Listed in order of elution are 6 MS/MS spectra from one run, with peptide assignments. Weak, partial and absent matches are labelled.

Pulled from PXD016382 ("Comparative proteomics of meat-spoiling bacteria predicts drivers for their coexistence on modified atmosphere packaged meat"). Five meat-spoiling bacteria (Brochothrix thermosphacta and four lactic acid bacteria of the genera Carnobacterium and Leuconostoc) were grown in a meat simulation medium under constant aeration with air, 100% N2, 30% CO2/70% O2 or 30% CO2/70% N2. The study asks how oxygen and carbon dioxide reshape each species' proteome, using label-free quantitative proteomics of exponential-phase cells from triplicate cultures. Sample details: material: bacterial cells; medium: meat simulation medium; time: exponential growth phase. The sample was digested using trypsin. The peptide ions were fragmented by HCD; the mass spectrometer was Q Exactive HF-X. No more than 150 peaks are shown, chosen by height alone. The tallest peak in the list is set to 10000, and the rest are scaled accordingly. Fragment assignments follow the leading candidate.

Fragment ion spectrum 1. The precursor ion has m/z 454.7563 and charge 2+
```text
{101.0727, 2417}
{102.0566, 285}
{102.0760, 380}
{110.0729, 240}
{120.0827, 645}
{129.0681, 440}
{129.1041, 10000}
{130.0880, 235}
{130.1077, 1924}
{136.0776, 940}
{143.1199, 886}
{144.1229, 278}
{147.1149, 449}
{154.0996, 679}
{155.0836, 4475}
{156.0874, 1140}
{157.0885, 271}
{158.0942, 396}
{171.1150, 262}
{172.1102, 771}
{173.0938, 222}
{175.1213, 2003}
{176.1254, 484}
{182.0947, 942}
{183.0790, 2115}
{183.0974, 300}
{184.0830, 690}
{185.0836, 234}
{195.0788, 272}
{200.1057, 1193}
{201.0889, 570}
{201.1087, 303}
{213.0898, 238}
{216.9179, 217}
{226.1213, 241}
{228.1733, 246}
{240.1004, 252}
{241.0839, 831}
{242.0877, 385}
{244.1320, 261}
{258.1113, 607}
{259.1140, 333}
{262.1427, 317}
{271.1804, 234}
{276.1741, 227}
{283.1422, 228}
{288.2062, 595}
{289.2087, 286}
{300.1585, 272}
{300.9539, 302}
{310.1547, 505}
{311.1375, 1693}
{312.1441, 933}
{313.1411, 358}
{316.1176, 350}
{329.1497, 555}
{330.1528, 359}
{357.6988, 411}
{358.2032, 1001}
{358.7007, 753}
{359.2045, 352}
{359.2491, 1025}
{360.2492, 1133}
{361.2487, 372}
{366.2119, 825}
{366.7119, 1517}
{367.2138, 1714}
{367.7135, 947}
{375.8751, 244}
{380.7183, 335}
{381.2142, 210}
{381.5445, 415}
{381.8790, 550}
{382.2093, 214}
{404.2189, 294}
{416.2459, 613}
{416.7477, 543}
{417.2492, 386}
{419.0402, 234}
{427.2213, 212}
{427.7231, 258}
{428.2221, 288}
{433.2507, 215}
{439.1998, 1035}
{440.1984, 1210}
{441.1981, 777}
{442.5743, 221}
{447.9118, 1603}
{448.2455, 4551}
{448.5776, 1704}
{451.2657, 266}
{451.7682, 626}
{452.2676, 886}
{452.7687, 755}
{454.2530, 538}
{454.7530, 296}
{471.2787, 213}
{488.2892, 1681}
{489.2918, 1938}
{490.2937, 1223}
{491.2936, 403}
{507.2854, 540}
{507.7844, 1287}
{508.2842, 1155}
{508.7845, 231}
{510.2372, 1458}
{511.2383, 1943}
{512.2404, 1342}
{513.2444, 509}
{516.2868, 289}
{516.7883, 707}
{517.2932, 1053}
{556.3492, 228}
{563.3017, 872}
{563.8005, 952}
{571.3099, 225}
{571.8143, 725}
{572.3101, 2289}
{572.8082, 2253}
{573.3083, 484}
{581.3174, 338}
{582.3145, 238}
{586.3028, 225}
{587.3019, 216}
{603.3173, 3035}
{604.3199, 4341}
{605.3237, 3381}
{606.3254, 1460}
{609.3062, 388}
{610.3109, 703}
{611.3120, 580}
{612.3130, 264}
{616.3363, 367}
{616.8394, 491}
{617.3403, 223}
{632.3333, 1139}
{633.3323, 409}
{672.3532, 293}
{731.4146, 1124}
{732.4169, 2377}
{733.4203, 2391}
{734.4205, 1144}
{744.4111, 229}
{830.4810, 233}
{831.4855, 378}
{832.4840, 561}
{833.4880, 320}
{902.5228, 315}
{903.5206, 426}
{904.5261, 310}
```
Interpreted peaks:
ion	m/z
imm. F	120.0827
y1-H2O+	129.1041
y1-NH3+	130.0880
y1-H2O+ 13C	130.1077
y1+	147.1149
y2-H2O+	244.1320
y2+	262.1427
b2+	276.1741
y7++	380.7183
y4+	404.2189
prec++	454.2530
prec++ 13C	454.7530
y6+	632.3333
y6+ 13C	633.3323
Leading candidate: FKDIAADK via the M+1 peak (fair, 80%)

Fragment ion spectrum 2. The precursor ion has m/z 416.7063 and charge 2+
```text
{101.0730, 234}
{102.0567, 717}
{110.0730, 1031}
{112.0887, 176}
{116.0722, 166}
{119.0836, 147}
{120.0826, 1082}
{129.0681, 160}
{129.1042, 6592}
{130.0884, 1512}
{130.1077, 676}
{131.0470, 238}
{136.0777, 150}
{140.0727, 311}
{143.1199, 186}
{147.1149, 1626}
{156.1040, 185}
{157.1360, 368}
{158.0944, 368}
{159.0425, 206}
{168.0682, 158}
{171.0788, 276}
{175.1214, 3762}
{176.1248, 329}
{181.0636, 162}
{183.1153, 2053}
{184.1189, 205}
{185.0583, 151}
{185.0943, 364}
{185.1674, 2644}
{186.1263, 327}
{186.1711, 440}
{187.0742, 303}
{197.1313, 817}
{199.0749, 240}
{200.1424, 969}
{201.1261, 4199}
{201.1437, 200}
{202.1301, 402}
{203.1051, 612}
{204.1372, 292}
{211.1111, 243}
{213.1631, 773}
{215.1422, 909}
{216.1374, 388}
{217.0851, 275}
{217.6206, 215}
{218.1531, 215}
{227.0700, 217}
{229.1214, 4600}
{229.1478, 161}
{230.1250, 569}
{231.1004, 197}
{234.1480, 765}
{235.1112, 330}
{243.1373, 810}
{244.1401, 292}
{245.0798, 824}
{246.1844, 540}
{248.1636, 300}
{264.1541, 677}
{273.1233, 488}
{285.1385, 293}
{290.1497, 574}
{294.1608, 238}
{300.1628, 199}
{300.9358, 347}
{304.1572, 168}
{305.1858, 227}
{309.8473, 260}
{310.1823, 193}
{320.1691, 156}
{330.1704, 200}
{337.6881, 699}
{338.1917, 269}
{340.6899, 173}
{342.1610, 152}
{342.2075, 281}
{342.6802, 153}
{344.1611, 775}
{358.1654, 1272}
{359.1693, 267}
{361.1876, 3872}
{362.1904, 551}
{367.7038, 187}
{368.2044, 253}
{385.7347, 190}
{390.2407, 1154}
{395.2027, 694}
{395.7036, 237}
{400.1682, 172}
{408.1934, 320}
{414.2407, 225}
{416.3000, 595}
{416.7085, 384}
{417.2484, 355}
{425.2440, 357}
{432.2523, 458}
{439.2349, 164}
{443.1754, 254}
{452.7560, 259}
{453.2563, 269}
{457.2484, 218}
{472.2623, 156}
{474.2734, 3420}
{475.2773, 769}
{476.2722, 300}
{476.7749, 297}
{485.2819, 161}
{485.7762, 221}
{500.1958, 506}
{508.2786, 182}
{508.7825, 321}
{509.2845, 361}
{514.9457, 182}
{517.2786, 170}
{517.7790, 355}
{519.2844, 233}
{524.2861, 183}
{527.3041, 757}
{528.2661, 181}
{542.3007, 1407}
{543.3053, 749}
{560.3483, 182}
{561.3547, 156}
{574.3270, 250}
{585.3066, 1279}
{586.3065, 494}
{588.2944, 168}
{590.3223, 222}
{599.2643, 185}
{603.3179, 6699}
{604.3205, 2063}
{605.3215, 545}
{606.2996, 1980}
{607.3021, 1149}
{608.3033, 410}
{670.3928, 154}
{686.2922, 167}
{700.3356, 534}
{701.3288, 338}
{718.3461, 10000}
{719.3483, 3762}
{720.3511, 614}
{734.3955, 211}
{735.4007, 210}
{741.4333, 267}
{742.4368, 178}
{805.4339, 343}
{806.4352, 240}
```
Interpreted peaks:
ion	m/z
imm. H	110.0730
imm. F	120.0826
y1-H2O+	129.1042
y1-NH3+	130.0884
y1-H2O+ 13C	130.1077
a1+	131.0470
y1+	147.1149
b1+	159.0425
y2-H2O+	216.1374
y2+	234.1480
y5++	264.1541
y6++	337.6881
y6++ 13C	338.1917
y4+	390.2407
prec-NH3++	408.1934
prec++	416.7085
b3+	443.1754
b4+	500.1958
y5-H2O+	509.2845
y5+	527.3041
b5+	599.2643
b6+	686.2922
Leading candidate: (carb)-DFHGVSK (speculative, 35%)

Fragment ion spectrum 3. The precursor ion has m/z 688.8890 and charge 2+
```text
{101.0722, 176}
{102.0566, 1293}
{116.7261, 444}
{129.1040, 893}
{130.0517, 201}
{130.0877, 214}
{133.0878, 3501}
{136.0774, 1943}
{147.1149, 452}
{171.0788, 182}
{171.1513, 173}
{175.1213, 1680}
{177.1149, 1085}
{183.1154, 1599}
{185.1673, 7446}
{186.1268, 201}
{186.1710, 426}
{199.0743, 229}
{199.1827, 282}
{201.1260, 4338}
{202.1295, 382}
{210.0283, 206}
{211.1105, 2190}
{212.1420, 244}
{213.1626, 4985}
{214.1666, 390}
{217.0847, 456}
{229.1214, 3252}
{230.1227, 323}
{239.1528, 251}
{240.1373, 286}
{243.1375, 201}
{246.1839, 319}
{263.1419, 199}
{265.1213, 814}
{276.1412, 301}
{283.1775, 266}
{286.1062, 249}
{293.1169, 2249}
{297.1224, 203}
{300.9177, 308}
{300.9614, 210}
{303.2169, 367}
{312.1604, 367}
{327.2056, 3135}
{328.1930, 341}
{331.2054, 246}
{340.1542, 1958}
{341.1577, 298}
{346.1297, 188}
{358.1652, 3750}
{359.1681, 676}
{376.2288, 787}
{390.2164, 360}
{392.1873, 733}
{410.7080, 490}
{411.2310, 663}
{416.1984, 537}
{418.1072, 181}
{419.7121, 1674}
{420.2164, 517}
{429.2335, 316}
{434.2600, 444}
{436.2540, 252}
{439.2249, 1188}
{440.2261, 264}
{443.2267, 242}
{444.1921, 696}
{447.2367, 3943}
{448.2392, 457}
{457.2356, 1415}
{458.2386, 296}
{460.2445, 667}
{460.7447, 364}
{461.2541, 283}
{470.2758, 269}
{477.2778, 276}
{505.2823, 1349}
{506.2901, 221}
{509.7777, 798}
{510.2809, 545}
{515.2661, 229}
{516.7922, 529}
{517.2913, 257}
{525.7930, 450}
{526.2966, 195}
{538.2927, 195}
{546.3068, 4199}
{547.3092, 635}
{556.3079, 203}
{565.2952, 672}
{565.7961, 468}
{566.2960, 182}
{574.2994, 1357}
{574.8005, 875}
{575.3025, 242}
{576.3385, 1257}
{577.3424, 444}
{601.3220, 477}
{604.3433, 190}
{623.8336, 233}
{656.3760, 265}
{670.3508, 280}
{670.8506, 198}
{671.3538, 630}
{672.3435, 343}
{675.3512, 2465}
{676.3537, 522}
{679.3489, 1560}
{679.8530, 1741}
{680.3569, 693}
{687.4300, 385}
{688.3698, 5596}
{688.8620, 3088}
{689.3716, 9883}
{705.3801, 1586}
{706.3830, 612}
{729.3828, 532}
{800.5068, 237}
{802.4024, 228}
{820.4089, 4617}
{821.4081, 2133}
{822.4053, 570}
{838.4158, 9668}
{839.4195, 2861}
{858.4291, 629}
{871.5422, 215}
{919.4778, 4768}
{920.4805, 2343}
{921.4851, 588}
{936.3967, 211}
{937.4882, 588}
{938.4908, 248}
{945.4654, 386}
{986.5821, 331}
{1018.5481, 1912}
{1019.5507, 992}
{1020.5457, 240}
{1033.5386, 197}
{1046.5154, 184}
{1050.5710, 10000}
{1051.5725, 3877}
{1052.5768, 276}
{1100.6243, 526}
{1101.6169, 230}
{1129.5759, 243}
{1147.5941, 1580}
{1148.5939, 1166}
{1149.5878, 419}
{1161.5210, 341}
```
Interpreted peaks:
ion	m/z
y1+	175.1213
b2-CH4SO+	212.1420
b2+	276.1412
y4+	461.2541
b9++	515.2661
b11++	601.3220
prec-CH4SO++	656.3760
prec-NH3++	679.8530
prec-NH3++ 13C	680.3569
y7+	800.5068
b7+	802.4024
y8+	871.5422
y9+	986.5821
y10+	1100.6243
Leading candidate: M(ox)KNDAILINTAR via the M+1 peak (speculative, 25%)

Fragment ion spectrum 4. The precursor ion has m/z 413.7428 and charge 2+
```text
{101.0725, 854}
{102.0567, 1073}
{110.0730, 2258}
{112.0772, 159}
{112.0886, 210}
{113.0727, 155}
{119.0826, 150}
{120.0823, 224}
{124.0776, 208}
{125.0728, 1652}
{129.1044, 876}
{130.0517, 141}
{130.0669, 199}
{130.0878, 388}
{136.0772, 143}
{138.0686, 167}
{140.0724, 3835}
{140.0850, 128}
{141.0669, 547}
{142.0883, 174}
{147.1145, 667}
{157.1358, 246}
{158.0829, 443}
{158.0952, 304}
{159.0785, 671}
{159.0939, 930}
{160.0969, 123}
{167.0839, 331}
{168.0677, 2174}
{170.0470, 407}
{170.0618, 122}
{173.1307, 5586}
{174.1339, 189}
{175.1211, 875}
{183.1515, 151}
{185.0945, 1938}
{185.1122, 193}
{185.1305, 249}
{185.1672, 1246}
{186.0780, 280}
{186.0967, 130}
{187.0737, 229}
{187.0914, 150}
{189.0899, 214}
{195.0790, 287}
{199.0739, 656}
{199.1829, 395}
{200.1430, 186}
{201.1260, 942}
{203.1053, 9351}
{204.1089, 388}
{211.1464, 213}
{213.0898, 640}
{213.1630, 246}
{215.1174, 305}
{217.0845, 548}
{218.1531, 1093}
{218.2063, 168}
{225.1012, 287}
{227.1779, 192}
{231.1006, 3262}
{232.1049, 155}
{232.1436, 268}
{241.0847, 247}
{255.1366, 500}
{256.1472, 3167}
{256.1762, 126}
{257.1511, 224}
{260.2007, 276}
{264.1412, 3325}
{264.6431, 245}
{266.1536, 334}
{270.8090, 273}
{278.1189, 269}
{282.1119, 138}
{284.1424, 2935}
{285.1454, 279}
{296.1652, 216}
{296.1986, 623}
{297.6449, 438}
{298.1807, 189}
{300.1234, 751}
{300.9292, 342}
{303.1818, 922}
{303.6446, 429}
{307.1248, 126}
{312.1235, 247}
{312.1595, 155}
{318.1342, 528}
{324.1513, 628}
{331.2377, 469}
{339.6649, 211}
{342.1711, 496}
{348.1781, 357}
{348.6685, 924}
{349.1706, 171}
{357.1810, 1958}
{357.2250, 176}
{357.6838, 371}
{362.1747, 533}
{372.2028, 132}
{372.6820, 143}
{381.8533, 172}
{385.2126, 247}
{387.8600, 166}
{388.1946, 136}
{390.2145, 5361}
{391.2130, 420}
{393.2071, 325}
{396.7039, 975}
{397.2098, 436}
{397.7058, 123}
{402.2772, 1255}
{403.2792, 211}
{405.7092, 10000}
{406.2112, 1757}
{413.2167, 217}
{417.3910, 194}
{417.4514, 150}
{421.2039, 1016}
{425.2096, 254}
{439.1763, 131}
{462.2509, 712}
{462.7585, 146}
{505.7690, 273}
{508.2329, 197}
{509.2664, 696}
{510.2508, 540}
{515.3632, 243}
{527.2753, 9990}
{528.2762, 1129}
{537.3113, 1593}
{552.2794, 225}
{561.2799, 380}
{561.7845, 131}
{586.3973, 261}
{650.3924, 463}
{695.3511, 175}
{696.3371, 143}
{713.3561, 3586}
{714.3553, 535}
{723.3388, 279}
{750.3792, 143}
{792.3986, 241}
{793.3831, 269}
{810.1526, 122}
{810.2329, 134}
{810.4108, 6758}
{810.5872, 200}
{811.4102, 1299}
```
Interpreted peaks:
ion	m/z
imm. E	102.0567
y1-H2O+	129.1044
y1-NH3+	130.0878
y1+	147.1145
y2-H2O+	200.1430
y2-NH3+	201.1260
a2+	213.0898
y2+	218.1531
b2+	241.0847
b3+	312.1235
y3+	331.2377
y4+	402.2772
y4+ 13C	403.2792
b4+	425.2096
y5+	515.3632
y6+	586.3973
Leading candidate: (pyro)-EEALALAK (tentative, 40%)

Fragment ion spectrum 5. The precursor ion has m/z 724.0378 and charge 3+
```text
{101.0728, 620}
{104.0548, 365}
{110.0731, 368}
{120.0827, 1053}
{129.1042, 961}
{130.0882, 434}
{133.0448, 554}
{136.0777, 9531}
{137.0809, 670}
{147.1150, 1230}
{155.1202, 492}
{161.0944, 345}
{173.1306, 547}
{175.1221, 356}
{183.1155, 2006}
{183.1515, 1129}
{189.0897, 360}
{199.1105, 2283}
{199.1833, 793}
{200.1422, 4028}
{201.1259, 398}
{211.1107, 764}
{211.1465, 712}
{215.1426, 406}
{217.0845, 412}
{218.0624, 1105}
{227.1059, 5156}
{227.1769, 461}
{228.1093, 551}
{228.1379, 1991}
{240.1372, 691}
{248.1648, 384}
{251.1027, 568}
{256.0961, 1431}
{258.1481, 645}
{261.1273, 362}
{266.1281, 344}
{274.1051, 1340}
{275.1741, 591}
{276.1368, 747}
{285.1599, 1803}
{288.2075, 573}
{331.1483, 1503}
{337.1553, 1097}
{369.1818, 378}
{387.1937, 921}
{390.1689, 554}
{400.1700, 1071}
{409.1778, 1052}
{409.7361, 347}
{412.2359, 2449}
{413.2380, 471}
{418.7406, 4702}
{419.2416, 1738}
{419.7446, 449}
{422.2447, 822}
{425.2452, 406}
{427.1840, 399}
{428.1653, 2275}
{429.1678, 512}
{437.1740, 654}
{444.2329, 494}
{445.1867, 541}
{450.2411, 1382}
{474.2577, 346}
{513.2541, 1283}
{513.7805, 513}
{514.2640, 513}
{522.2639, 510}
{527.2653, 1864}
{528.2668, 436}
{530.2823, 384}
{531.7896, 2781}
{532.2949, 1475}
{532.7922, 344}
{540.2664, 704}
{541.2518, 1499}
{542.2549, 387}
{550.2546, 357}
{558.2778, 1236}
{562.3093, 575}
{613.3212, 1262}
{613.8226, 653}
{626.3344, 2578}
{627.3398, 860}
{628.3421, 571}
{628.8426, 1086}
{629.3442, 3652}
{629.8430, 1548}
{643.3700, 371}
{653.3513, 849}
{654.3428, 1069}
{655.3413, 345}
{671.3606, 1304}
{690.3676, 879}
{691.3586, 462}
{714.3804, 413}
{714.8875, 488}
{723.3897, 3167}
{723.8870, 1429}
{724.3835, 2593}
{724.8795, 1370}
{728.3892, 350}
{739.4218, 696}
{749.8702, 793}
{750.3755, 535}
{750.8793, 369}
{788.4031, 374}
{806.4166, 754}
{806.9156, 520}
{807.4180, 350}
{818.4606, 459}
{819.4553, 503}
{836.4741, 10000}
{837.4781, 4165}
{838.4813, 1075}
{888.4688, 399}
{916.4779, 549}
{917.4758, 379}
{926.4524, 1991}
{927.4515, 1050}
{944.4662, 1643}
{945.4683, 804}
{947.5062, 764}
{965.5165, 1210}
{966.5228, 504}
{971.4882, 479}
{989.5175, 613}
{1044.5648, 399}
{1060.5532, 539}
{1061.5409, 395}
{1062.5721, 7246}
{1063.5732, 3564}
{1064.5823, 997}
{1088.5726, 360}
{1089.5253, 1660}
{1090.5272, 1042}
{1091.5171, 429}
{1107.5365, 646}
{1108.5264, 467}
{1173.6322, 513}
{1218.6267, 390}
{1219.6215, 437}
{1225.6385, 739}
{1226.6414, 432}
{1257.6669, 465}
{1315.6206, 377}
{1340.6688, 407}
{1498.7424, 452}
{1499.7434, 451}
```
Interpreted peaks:
ion	m/z
a1+	101.0728
imm. H	110.0731
y1-H2O+	129.1042
y1-NH3+	130.0882
imm. C(cam)	133.0448
imm. Y	136.0777
imm. Y 13C	137.0809
y1+	147.1150
int PI-CO	183.1515
int TD-CO	189.0897
int PE-CO	199.1105
int II-CO	199.1833
a2+	200.1422
b2-NH3+	211.1107
int PI	211.1465
int TD	217.0845
int GC(cam)	218.0624
int PE	227.1059
int II	227.1769
int PE 13C	228.1093
b2+	228.1379
int GTD-H2O	256.0961
y2-NH3+	258.1481
int YP	261.1273
int HQ	266.1281
int GTD	274.1051
y2+	275.1741
b3+	285.1599
int GC(cam)I	331.1483
int IGTD	387.1937
int YPE	390.1689
y7-H2O++	409.7361
y3+	412.2359
y3+ 13C	413.2380
y7++	418.7406
y7++ 13C	419.2416
y7++ 13C2	419.7446
int PIVD	425.2452
b4-H2O+	427.1840
b4-NH3+	428.1653
b4-NH3+ 13C	429.1678
int GTDY	437.1740
int GC(cam)II	444.2329
y8-H2O++	474.2577
y4+	527.2653
y4+ 13C	528.2668
a5+	530.2823
y9++	531.7896
y9++ 13C	532.2949
y9++ 13C2	532.7922
b5-H2O+	540.2664
b5-NH3+	541.2518
b5-NH3+ 13C	542.2549
b5+	558.2778
int PIVDH	562.3093
y10++	613.3212
y10++ 13C	613.8226
y5+	626.3344
y5+ 13C	627.3398
y5+ 13C2	628.3421
a6+	643.3700
b6-H2O+	653.3513
b6-NH3+	654.3428
b6-NH3+ 13C	655.3413
b6+	671.3606
int PIVDHQ	690.3676
b7+	728.3892
y6+	739.4218
y13++	749.8702
y13++ 13C	750.3755
y13++ 13C2	750.8793
y14++	806.4166
y14++ 13C	806.9156
y14++ 13C2	807.4180
y7-H2O+	818.4606
y7-NH3+	819.4553
y7+	836.4741
y7+ 13C	837.4781
y7+ 13C2	838.4813
b9-H2O+	926.4524
b9-H2O+ 13C	927.4515
b9+	944.4662
b9+ 13C	945.4683
y8-H2O+	947.5062
y8+	965.5165
y8+ 13C	966.5228
y17++	971.4882
y9-H2O+	1044.5648
y9+	1062.5721
y9+ 13C	1063.5732
y9+ 13C2	1064.5823
b10-H2O+	1089.5253
b10-H2O+ 13C	1090.5272
b10+	1107.5365
y10+	1225.6385
y10+ 13C	1226.6414
b12-H2O+	1315.6206
y11+	1340.6688
y13+	1498.7424
y13+ 13C	1499.7434
Leading candidate: QVGC(cam)IIGTDYPEPIVDHQK via the M+1 peak (firm, 99%)
Elemental formula: C95H149N25O31S | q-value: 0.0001

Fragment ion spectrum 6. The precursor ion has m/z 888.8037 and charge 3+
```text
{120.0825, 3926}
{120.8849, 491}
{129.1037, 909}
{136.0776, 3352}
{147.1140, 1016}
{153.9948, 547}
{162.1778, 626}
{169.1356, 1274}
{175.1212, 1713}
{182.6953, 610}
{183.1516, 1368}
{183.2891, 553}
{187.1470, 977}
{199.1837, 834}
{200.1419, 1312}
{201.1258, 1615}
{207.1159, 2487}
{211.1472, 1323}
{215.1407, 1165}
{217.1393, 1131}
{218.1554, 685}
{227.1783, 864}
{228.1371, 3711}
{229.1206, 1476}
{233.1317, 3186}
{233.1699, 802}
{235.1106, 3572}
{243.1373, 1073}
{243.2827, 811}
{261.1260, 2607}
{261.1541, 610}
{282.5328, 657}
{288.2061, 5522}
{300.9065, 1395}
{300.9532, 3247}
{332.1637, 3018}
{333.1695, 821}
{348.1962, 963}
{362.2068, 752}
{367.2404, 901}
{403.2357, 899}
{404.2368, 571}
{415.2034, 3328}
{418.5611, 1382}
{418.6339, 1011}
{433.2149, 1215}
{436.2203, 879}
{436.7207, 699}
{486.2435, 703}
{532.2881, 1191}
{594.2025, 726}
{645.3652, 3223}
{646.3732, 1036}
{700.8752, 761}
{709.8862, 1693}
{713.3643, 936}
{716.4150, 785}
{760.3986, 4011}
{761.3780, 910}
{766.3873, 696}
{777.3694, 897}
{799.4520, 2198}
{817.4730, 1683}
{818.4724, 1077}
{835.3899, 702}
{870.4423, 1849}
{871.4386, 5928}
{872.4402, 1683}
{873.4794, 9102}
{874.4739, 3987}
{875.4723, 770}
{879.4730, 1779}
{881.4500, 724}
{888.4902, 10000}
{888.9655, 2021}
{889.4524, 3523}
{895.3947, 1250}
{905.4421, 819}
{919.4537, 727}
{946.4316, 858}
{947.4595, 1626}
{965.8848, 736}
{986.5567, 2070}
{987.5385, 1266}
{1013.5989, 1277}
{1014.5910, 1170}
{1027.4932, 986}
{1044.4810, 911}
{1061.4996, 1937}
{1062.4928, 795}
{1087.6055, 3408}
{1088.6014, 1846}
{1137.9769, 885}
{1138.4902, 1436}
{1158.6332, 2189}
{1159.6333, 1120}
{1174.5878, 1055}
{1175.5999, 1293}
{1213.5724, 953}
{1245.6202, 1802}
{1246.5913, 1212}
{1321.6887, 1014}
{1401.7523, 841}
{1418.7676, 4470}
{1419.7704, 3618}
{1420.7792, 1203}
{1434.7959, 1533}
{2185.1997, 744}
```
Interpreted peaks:
ion	m/z
imm. Y	136.0776
y1+	175.1212
a2+	207.1159
b2+	235.1106
y2+	288.2061
int APY	332.1637
int APY 13C	333.1695
b3+	348.1962
y3+	403.2357
int PYAT	433.2149
y5+	645.3652
y5+ 13C	646.3732
y12-H2O++	700.8752
y12++	709.8862
y6+	760.3986
y7+	873.4794
b8+	947.4595
y8+	986.5567
b9-NH3+	1044.4810
b9+	1061.4996
y9+	1087.6055
y9+ 13C	1088.6014
b10+	1174.5878
b10+ 13C	1175.5999
b11+	1245.6202
y12-NH3+	1401.7523
y12+	1418.7676
y12+ 13C	1419.7704
y12+ 13C2	1420.7792
Leading candidate: AYLEENNINIAPYATIIDLEDIR via the M+1 peak (firm, 99%)
Elemental formula: C119H187N29O40 | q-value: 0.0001